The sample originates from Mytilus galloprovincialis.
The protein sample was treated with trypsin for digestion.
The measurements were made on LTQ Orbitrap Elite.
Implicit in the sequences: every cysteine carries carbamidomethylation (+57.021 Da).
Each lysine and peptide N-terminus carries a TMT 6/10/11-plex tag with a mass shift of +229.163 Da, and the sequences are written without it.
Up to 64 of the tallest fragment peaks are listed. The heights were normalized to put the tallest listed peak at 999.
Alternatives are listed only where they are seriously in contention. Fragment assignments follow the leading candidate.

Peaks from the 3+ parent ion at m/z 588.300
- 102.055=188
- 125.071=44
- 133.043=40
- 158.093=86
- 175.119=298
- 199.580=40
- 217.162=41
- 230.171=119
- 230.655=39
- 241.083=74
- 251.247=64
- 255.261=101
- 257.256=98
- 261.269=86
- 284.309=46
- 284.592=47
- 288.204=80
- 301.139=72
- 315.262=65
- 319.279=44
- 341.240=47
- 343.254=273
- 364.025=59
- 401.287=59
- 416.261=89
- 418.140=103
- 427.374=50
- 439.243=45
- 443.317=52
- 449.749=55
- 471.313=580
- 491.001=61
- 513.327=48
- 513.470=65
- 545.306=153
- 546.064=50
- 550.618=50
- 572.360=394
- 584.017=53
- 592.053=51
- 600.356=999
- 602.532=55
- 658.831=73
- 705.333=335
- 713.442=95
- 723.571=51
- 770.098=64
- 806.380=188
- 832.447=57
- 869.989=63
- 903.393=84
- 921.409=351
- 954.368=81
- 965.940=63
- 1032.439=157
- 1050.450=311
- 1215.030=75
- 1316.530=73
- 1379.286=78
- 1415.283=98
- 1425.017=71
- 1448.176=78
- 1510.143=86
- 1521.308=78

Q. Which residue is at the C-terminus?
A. That is arginine (R).

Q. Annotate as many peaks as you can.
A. immonium E = 102.06, immonium C(cam) = 133.04, y1-NH3+ = 158.09, y1+ = 175.12, intact tag = 230.17, y2+ = 288.20, a1+ = 315.26, b1+ = 343.25, y3+ = 416.26, internal CEQ = 418.14, a2+ = 443.32, b2+ = 471.31, y4+ = 545.31, a3+ = 572.36, b3+ = 600.36, y5+ = 705.33, b4+ = 713.44, y6+ = 806.38, y7-H2O+ = 903.39, y7+ = 921.41, y8-H2O+ = 1032.44, y8+ = 1050.45

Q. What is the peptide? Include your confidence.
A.
1. IQELEDTCEQLR (0.99)

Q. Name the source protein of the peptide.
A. Paramyosin (O96064), residues 322 to 333; it is shared, with other genes numbering 1.

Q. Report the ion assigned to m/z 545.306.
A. Peak m/z 545.306 -> y4+: the last 4 residues (EQLR), charge 1+.